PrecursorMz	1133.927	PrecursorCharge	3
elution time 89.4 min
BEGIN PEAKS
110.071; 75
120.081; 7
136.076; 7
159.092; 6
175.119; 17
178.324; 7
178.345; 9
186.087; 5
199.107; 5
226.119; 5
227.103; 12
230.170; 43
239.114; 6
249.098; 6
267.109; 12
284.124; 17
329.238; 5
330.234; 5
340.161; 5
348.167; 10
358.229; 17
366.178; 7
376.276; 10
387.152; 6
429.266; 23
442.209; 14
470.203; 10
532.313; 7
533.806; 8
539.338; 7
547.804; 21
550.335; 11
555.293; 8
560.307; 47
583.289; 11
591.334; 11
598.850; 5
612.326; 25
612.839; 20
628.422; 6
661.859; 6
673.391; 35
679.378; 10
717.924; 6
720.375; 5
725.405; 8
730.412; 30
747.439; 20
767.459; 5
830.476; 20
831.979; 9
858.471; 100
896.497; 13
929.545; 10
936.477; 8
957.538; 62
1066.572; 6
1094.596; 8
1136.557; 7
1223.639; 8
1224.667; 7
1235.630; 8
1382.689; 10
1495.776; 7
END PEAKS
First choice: (tmt)-QAMLGQVHEVPEGWLIFVAEQEELYVR (99%)
Taxon: Homo sapiens
Neutral mass: 3398.759 Da
Fragment matches: [(175.119, "y1"), (550.335, "y4"), (679.378, "y5"), (936.477, "y7"), (1136.557, "y9"), (1235.630, "y10"), (1382.689, "y11"), (1495.776, "y12"), (358.229, "b1"), (429.266, "b2"), (560.307, "b3"), (673.391, "b4"), (730.412, "b5"), (858.471, "b6"), (957.538, "b7"), (1094.596, "b8"), (547.804, "b8++"), (1223.639, "b9"), (612.326, "b9++"), (661.859, "b10++"), (330.234, "a1"), (532.313, "a3"), (830.476, "a6"), (929.545, "a7"), (186.087, "int GQ"), (199.107, "int PE-CO"), (227.103, "int PE"), (239.114, "int HE-CO"), (249.098, "int HE-H2O"), (267.109, "int HE"), (284.124, "int PEG"), (348.167, "int VHE-H2O"), (366.178, "int VHE"), (387.152, "int EQE"), (470.203, "int PEGW"), (583.289, "int PEGWL"), (110.071, "immonium H"), (120.081, "immonium F"), (136.076, "immonium Y"), (159.092, "immonium W"), (230.170, "tag ion")]

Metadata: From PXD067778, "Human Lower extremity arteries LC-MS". The biological material was derived from Homo sapiens. The study screens proteins in lower extremity arteries from patients with type 2 diabetes and from non-diabetic controls to find therapeutic targets for diabetic vascular complications. Three diabetic and three control artery samples, obtained at amputation, were labelled with a 6-plex TMT and measured together in repeated injections. Conditions of this sample: material: lower extremity artery. Enzyme: trypsin. Mass spectrometer: TripleTOF 5600. Fragmentation method: HCD.